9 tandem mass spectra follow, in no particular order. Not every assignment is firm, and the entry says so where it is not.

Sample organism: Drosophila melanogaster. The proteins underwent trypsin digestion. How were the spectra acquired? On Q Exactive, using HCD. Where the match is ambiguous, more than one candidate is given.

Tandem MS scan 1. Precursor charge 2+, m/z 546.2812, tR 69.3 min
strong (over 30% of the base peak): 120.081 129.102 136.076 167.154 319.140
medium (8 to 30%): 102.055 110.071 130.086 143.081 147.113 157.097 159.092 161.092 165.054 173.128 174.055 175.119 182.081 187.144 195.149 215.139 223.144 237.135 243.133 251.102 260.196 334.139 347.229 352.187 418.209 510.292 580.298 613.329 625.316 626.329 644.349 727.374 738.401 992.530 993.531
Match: GVADFAIVHY, low
Fragment annotation:
  129.102 a2+
  120.081 imm. F
  136.076 imm. Y
  319.140 y2+
  157.097 b2+
  110.071 imm. H
  182.081 y1+
  334.139 internal ADF
  237.135 internal VH
  418.209 y3+

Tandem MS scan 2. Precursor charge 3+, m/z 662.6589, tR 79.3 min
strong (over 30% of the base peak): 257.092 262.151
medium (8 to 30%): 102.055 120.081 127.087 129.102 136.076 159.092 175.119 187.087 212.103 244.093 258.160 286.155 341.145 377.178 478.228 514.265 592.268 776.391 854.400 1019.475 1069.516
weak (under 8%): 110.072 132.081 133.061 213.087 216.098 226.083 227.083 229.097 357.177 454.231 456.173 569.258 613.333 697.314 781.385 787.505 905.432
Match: VWLDPNEINEIANTN[Deamidated]SR, high
Share of listed intensity explained: 68%
Fragment annotation:
  262.151 y2+
  286.155 b2+
  341.145 internal PNE
  258.160 a2+
  1019.475 y9+
  592.268 y5+
  244.093 internal NE
  102.055 imm. E
  854.400 b7+
  212.103 internal PN
  159.092 imm. W
  776.391 y7+
  175.119 y1+
  377.178 y3+
  478.228 y4+
  514.265 b4+
  454.231 internal PNEI
  456.173 internal DPNE
  226.083 internal NE-H2O
  697.314 internal PNEINE
  357.177 internal NEI
  213.087 internal DP
  905.432 y8+
  216.098 internal NT

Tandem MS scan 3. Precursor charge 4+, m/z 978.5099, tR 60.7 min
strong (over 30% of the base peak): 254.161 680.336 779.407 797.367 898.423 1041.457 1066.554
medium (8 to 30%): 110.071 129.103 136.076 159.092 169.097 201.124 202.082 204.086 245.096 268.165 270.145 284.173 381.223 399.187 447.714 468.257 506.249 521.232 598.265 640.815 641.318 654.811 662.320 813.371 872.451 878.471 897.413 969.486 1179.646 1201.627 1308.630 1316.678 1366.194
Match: RPHDYQPM[Oxidation]PGITDTPAIKPAVVSSGVISTVVPDSPHK as its M+1 isotope, high
Share of listed intensity explained: 83%
Fragment annotation:
  680.336 y6+
  779.407 y7+
  1066.554 y10+
  797.367 b6+
  254.161 b2+
  1041.457 b8+
  878.471 y8+
  521.232 b8++
  381.223 y3+
  468.257 y4+
  654.811 b11++
  1179.646 y11+
  813.371 b14++
  399.187 b6++
  129.103 y1-H2O+
  136.076 imm. Y
  268.165 internal PGI
  245.096 internal PM[Oxidation]
  506.249 b4+
  598.265 b10++
  1366.194 b26++
  1316.678 b25++
  169.097 internal PA
  284.173 y2+
  662.320 y6-H2O+
  897.413 b16++
  1308.630 b11+
  110.071 imm. H
  270.145 internal TPA
  447.714 b7++
  201.124 internal IS

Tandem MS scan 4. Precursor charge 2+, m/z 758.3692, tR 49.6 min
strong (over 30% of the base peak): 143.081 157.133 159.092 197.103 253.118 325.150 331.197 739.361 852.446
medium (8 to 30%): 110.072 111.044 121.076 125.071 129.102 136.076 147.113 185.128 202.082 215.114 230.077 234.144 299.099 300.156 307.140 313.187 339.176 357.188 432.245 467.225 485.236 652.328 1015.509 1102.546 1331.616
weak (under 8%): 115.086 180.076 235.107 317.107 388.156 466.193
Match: LADNSYISGYTPSK, high
Share of listed intensity explained: 49%
Termini: one end was not made by the enzyme
Fragment annotation:
  331.197 y3+
  739.361 y7+
  852.446 y8+
  157.133 a2+
  136.076 imm. Y
  432.245 y4+
  185.128 b2+
  1015.509 y9+
  202.082 internal NS
  652.328 y6+
  234.144 y2+
  147.113 y1+
  300.156 b3+
  299.099 internal DNS-H2O
  313.187 y3-H2O+
  1102.546 y10+
  1331.616 y12+
  230.077 internal DN
  129.102 y1-H2O+
  317.107 internal DNS

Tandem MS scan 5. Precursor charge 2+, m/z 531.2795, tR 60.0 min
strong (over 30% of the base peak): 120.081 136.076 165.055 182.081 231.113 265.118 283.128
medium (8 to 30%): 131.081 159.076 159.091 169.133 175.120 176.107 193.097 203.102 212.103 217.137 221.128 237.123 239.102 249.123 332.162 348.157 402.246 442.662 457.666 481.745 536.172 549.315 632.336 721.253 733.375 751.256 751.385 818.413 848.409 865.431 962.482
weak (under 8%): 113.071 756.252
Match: VPNW[Oxidation]FLNR, fairly high
Share of listed intensity explained: 20%
Fragment annotation:
  120.081 imm. F
  865.431 y6+
  751.385 y5+
  549.315 y4+
  159.091 imm. W
  402.246 y3+
  175.120 y1+
  481.745 y7++
  962.482 y7+
  848.409 y6-NH3+
  169.133 a2+

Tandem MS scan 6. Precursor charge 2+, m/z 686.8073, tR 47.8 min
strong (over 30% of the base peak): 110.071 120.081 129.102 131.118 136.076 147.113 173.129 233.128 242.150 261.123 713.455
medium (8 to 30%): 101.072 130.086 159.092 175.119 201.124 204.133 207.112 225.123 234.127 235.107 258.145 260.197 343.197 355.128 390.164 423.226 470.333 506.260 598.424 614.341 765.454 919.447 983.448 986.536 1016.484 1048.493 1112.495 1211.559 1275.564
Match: PYEGENLM[Oxidation]FEK, high
Share of listed intensity explained: 50%
Fragment annotation:
  233.128 a2+
  120.081 imm. F
  147.113 y1+
  129.102 y1-H2O+
  136.076 imm. Y
  261.123 b2+
  130.086 y1-NH3+
  1048.493 y9-CH4SO+
  919.447 y8-CH4SO+
  1211.559 y10-CH4SO+
  1112.495 y9+
  506.260 y4-CH4SO+
  983.448 y8+
  423.226 y3+
  1275.564 y10+
  390.164 b3+
  258.145 y2-H2O+

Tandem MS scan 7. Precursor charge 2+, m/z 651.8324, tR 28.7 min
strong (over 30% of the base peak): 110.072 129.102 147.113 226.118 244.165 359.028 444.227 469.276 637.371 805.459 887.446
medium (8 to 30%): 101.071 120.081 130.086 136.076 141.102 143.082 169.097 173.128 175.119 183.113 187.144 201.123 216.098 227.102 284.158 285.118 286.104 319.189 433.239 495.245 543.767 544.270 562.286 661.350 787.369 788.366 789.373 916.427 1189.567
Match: ISTNPEVENTAK, high
Share of listed intensity explained: 42%
Termini: one end was not made by the enzyme
Fragment annotation:
  887.446 y8+
  129.102 y1-H2O+
  444.227 y8++
  147.113 y1+
  201.123 b2+
  173.128 a2+
  562.286 y5+
  661.350 y6+
  183.113 b2-H2O+
  130.086 y1-NH3+
  284.158 b3-H2O+
  433.239 y4+
  544.270 y5-H2O+
  1189.567 y11+

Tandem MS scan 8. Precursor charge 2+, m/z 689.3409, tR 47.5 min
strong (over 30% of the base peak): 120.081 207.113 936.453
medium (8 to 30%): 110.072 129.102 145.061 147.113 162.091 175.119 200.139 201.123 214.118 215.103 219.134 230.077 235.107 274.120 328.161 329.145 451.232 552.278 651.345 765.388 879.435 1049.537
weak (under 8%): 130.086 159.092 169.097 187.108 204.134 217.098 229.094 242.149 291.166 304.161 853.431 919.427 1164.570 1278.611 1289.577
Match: VNN[Deamidated]LGNNVTFER, fairly high; else VN[Deamidated]NLGNNVTFER, very low
Localization is not certain.
Share of listed intensity explained: 60%
Fragment annotation under the best match:
  120.081 imm. F
  936.453 y8+
  552.278 y4+
  329.145 b3+
  175.119 y1+
  765.388 y6+
  214.118 b2+
  879.435 y7+
  1049.537 y9+
  451.232 y3+
  201.123 internal VT
  328.161 internal NNV
  651.345 y5+
  230.077 internal NN[Deamidated]
  1164.570 y10+
  919.427 y8-NH3+
  304.161 y2+
  1278.611 y11+
  229.094 internal NN

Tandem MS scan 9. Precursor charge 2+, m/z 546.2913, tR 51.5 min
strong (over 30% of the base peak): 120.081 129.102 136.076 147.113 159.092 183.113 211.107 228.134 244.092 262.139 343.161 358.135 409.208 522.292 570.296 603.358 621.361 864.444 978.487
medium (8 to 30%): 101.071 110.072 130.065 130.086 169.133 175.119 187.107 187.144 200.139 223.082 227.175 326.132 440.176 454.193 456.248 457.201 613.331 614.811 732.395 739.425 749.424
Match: LNN[Deamidated]QVLFDK, high
Share of listed intensity explained: 66%
Fragment annotation:
  409.208 y3+
  522.292 y4+
  262.139 y2+
  129.102 y1-H2O+
  343.161 b3+
  864.444 y7+
  978.487 y8+
  147.113 y1+
  228.134 b2+
  120.081 imm. F
  211.107 b2-NH3+
  621.361 y5+
  244.092 internal N[Deamidated]Q
  358.135 internal NN[Deamidated]Q
  732.395 y6-NH3+
  130.086 y1-NH3+
  101.071 imm. Q
  200.139 a2+
  749.424 y6+
  457.201 internal NN[Deamidated]QV
  454.193 b4-NH3+
  326.132 b3-NH3+